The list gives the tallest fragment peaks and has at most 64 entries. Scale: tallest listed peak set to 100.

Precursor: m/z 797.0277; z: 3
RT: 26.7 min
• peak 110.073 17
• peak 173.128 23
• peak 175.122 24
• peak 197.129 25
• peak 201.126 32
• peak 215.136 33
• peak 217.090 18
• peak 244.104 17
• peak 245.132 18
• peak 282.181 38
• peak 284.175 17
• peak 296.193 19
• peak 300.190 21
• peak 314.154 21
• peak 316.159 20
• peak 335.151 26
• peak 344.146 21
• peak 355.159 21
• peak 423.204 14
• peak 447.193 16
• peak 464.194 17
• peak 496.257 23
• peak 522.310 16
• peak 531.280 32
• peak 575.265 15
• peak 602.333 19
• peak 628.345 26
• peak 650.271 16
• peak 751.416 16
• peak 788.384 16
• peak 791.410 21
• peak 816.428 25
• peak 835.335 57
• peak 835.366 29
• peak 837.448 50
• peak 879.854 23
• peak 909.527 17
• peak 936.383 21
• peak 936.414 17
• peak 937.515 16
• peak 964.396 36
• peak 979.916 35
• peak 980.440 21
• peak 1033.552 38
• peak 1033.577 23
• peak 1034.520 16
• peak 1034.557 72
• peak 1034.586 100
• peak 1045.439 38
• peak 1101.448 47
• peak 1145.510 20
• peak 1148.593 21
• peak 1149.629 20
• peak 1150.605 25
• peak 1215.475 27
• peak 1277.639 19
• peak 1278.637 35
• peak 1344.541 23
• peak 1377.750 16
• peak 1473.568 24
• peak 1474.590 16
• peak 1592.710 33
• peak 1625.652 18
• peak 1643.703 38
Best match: VSIMSIDGIEENHEGQWEC(cam)R [highly likely, 90%]
Mods: carbamidomethylation on C19 | Molecular formula: C99H153N29O36S2 | Cleavages seen: 16 of 19 | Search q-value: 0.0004 | Residues whose order the peaks leave open: S2-I3, G8-I9, G15-Q16
Interpreted peaks:
ion	m/z
y1	175.122
y2	335.151
y3	464.194
y4	650.271
y6	835.366
y7	964.396
y8	1101.448
y9	1215.475
y10	1344.541
y11	1473.568
y13	1643.703
y14²⁺	879.854
y15²⁺	936.414
y16²⁺	979.916
y17²⁺	1045.439
y19²⁺	1145.510
b3	300.190
y13-H2O	1625.652
b3-H2O	282.181
int MSID	447.193
H immonium	110.073

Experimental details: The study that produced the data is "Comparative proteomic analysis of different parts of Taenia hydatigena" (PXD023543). Taxonomy: Taenia hydatigena. Proteolysis was carried out with trypsin. Run on TripleTOF 5600.